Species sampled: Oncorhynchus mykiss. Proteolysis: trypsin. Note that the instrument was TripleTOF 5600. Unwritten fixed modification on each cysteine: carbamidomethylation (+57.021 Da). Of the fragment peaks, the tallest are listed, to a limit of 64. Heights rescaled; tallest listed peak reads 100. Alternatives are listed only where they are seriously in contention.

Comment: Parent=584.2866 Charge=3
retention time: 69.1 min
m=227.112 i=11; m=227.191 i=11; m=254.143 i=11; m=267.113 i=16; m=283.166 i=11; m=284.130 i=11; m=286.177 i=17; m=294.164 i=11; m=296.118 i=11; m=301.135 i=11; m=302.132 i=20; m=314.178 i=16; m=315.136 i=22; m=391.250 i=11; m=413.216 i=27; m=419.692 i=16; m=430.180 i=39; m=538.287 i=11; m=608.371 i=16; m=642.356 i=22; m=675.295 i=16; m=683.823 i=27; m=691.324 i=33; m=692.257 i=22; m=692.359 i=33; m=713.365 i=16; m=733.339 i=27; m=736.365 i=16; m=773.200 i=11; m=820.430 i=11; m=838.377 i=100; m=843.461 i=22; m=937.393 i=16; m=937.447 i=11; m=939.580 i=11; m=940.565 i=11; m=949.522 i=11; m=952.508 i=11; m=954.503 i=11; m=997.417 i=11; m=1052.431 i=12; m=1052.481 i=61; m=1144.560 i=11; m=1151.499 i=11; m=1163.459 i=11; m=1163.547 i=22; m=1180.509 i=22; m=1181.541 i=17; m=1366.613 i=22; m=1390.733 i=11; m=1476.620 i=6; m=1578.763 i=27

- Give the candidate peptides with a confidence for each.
  1) TAIVWQDVFDYHEK: 99%

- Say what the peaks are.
  413.216 → y(3)
838.377 → y(6)
419.692 → y(6)^2+
937.447 → y(7)
1052.481 → y(8)
1366.613 → y(10)
733.339 → y(11)^2+
1578.763 → y(12)
286.177 → b(3)
675.295 → y(10)-17^2+

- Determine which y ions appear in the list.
  y3, y6, y7, y8, y10, y11 and y12.

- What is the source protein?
  Beta-hexosaminidase (hexa, A0A8C7SWW7), residues 379 to 392.